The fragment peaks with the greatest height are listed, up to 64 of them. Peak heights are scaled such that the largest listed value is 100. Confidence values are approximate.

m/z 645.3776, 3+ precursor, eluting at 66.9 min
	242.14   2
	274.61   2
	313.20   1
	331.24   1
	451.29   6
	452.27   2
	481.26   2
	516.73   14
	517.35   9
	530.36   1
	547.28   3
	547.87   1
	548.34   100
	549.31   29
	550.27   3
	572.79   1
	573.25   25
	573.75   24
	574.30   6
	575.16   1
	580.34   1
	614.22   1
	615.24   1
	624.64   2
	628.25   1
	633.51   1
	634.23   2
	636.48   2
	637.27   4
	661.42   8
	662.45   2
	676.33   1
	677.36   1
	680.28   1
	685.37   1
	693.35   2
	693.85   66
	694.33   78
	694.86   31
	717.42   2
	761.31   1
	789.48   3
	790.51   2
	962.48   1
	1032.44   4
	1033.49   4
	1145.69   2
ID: (tmtpro)-GVQQDEALQLPK(tmtpro) [confident]
Molecular formula: C73[13C]14H146N18[15N]4O26
Mass error: -1.0 ppm
Matched intensity: 61%
Protein match: 5-taurinomethyluridine-[tRNA] synthase subunit MTO1, mitochondrial (MTO1, Q9Y2Z2)
Position in protein: 626-637
Species: Homo sapiens
Measured neutral mass: 1933.111 Da
Order taken from the database: G1-E6
Explained peaks: 274.61 -> y2 2+, 451.29 -> y1, 452.27 -> y1 M+1, 481.26 -> b6 2+, 516.73 -> b7 2+, 548.34 -> y2, 549.31 -> y2 M+1, 573.25 -> b8 2+, 637.27 -> b9 2+, 661.42 -> y3, 662.45 -> y3 M+1, 694.33 -> b10 2+, 789.48 -> y4, 790.51 -> y4 M+1, 1032.44 -> b7

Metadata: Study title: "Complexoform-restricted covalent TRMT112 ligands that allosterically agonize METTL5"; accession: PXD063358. Derived from Homo sapiens. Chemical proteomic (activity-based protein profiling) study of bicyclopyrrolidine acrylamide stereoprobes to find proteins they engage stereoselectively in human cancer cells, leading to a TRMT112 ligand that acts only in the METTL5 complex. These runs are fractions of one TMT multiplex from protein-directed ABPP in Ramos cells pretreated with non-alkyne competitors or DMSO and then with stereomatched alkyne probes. Experimental condition: strain: Ramos; material: cells; extract: streptavidin enrichment of probe-labelled proteins (protein-directed ABPP); method: TMT multiplex, MS3, Orbitrap; multiplexed conditions: DMSO or competitors FWG-1A, FWG-1B, FWG-2A, FWG-2B (50 µM, 3 h) followed by alkyne probes FWG-3A, FWG-3B, FWG-4A, FWG-4B (10 µM, 1 h); fraction: 06. Digestion was done with trypsin. Frag. method: CID. MS2 resolution: low (0.5 m/z tolerance).